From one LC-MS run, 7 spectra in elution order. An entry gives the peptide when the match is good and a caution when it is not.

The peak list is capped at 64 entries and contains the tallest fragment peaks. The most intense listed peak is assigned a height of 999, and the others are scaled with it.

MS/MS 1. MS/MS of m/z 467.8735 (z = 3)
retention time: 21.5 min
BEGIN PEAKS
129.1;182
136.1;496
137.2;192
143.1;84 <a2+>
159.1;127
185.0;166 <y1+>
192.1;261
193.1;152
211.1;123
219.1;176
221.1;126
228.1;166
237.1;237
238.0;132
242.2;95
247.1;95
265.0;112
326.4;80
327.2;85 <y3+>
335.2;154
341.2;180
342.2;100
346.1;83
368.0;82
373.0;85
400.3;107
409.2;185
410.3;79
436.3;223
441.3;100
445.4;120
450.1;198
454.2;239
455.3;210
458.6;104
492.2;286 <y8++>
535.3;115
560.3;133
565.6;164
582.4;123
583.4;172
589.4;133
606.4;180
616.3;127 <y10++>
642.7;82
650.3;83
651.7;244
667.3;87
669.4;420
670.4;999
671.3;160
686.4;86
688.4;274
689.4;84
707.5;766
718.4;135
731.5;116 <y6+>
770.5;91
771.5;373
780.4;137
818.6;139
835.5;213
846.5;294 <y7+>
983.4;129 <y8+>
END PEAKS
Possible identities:
#1 VATFHDC(cam)EDAAR(+10), 0.90
Modified residues: carbamidomethylation on C7 and a heavy SILAC label on R12
Molecular formula: C51[13C]6H86N14[15N]4O21S
Theoretical neutral mass: 1400.6018 Da
Error: -2.3 ppm
Protein's organism: Homo sapiens

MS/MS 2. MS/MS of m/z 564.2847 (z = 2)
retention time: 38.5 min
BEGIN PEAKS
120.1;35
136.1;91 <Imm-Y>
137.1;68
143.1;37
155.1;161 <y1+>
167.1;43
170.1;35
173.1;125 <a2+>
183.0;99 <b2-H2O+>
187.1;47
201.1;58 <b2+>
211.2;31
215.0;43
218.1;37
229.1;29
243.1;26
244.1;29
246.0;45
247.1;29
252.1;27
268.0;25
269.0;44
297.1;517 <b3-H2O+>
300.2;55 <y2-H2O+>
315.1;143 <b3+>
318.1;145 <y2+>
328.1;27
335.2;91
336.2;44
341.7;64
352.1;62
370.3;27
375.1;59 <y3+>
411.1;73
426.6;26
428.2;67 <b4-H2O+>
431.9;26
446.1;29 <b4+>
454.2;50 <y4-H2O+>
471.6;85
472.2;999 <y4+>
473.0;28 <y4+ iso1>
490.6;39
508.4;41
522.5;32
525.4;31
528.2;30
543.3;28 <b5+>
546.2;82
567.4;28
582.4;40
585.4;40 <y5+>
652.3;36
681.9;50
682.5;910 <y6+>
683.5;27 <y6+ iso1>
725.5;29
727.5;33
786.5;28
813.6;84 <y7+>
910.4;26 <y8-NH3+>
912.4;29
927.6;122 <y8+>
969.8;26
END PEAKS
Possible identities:
#1 EANMPLPGYK(+8), 0.99
Modified residues: a heavy SILAC label on K10
Molecular formula: C44[13C]6H78N10[15N]2O15S
Theoretical neutral mass: 1126.5572 Da
Error: -2.1 ppm
Protein's organism: Homo sapiens

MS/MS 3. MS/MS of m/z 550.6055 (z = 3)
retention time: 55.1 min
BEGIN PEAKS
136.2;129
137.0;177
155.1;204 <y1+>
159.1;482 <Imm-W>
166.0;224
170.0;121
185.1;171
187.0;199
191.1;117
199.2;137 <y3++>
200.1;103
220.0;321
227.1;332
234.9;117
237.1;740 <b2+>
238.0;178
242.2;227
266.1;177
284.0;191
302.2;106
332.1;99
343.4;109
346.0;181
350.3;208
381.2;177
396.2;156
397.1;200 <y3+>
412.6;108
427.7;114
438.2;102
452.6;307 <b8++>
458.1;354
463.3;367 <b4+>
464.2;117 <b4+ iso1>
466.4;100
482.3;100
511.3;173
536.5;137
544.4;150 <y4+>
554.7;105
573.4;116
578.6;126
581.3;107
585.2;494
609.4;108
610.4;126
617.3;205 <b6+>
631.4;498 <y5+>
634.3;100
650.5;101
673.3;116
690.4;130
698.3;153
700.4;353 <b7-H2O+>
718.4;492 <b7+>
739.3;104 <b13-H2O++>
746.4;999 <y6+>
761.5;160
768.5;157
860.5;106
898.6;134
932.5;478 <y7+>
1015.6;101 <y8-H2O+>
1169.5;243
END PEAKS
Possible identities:
#1 VHPEPGTWDSFLEK(+8), 0.99
Modified residues: a heavy SILAC label on K14
Molecular formula: C70[13C]6H108N16[15N]2O23
Theoretical neutral mass: 1648.7977 Da
Error: -1.8 ppm
Protein's organism: Homo sapiens

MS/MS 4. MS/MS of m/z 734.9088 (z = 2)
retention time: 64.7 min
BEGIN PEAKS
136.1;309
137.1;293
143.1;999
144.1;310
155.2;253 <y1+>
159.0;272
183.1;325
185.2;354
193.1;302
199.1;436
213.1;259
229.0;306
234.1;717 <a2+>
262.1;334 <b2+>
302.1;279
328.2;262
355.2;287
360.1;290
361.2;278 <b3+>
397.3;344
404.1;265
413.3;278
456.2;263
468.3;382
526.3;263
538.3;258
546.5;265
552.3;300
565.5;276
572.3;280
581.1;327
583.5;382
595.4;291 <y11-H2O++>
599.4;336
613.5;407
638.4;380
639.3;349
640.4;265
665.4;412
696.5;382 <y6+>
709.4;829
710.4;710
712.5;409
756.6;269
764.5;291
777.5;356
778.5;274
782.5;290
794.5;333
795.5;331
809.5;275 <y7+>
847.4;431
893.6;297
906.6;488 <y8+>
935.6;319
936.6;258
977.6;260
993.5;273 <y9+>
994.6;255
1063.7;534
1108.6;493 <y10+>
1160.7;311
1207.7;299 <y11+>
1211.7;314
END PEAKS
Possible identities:
#1 NFVDSPIIVDITK(+8), 0.98
Modified residues: a heavy SILAC label on K13
Molecular formula: C61[13C]6H109N13[15N]2O21
Theoretical neutral mass: 1467.8064 Da
Error: -2.3 ppm
Protein's organism: Homo sapiens

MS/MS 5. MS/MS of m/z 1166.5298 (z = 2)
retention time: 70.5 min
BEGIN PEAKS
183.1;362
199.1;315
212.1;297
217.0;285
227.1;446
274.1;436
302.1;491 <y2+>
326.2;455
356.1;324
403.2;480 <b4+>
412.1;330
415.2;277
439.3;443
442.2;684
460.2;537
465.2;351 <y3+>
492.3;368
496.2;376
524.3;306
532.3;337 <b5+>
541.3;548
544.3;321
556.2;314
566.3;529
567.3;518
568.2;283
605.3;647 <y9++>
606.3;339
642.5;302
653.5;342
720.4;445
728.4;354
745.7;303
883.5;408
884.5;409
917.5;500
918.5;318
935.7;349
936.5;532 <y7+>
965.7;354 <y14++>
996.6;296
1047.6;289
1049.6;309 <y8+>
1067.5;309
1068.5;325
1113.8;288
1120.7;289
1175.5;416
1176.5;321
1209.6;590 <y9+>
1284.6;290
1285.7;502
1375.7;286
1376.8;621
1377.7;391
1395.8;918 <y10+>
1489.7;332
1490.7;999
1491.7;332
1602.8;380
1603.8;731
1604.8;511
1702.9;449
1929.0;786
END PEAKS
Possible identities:
#1 GETDEEYLWC(cam)IEQTLYFK(+8), 0.90
Modified residues: carbamidomethylation on C10 and a heavy SILAC label on K18
Molecular formula: C100[13C]6H150N20[15N]2O35S
Theoretical neutral mass: 2331.0497 Da
Error: -2.0 ppm
Protein's organism: Homo sapiens

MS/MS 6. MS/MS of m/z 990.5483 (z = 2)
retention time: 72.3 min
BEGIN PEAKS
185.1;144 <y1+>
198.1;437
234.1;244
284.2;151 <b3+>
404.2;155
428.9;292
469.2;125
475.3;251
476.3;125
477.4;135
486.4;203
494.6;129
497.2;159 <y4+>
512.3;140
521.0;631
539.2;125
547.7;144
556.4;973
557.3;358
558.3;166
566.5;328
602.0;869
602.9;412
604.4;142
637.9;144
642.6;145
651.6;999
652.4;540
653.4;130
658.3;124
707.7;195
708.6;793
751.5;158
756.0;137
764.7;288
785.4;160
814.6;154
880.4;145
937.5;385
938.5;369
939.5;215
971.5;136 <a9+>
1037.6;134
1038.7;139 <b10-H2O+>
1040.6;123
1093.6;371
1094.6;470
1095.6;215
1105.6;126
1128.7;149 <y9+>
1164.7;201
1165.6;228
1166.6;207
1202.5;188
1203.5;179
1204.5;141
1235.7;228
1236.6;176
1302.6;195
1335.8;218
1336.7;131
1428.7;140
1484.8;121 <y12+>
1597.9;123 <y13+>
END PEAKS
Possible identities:
#1 AVIVIQDIFGWQLPNTR(+10), 0.40

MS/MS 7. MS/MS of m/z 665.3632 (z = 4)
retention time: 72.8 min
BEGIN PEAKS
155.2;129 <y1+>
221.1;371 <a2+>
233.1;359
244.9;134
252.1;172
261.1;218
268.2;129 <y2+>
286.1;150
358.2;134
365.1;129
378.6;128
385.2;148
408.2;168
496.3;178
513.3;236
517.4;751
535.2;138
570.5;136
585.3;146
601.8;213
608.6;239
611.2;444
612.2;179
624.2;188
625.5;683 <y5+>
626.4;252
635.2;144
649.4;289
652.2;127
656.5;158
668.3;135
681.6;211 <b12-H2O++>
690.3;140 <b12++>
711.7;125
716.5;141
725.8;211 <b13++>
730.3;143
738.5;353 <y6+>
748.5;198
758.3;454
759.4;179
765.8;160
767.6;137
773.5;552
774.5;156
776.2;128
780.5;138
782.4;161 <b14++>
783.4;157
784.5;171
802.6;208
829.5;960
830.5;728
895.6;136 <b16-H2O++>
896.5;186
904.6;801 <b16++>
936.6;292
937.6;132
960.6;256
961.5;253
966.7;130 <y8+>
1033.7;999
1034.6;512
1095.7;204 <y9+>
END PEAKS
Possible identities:
#1 TFEQLHSTIGHQALEDILPFLLK(+8), 0.99
Modified residues: a heavy SILAC label on K23
Molecular formula: C117[13C]6H192N28[15N]2O35
Theoretical neutral mass: 2657.4308 Da
Error: -2.7 ppm
Protein's organism: Homo sapiens

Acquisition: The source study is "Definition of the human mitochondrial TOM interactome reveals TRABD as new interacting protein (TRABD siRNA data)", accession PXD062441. The specimen is from Homo sapiens. Sample details: strain: HEK293 Flp-In T-REx; material: whole cell lysate; medium: SILAC DMEM high glucose with 10% dialyzed FBS; time: 72 h after siRNA transfection; silac mix: TRABD siRNA versus non-targeting siRNA. Proteolytic enzyme: trypsin. The measurements used Orbitrap Ascend as the mass spectrometer and HCD for fragmentation. Fragments were measured at unit resolution, so match them within 0.5 m/z.